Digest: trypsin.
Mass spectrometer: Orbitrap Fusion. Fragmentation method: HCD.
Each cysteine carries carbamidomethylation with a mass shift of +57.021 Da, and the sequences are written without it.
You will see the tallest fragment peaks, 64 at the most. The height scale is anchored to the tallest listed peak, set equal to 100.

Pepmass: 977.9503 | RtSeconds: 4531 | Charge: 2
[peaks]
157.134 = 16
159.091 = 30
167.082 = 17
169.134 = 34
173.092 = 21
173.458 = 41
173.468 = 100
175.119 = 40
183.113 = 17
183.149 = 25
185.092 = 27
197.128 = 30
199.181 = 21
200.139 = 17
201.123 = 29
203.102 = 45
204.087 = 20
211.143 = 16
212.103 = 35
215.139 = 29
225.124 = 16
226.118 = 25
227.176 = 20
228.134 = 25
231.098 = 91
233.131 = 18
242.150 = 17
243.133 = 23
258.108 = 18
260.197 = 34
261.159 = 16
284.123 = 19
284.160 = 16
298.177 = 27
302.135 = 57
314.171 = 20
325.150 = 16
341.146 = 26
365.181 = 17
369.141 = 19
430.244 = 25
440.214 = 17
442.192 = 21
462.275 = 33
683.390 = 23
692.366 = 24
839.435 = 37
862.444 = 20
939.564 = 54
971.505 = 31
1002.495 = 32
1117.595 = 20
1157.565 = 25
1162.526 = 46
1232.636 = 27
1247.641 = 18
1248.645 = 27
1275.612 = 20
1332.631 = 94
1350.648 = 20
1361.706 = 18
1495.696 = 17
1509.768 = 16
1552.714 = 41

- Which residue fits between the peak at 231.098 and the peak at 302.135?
  Delta = 71.037; match: alanine (A) (residue mass 71.037).

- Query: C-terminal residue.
  Lysine (K).

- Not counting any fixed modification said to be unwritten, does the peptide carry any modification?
  No, none to report.

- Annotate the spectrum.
  260.197 is y2 +LK, 462.275 is y4 +AM, 692.366 is y6 +TE, 839.435 is y7 +F, 1002.495 is y8 +Y, 1162.526 is y9 +C, 1275.612 is y10 +L, 1332.631 is y11 +G, 1495.696 is y12 +Y, 1552.714 is y13 +G, 231.098 is b2 +TE, 302.135 is b3 +A, 284.123 is b3-H2O, 442.192 is b5-H2O, 203.102 is a2

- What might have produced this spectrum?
  TEATGYGLCYFTEAMLK
Confidence in the match: high, 99%

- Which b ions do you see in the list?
  b2 and b3.

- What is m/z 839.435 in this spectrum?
  m/z 839.435, ion y7, the last 7 residues (FTEAMLK), charge 1+.

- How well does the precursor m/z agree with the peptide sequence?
  Using the theoretical m/z of 977.9499, one obtains an error of +0.4 ppm.

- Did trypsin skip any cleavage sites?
  It has none.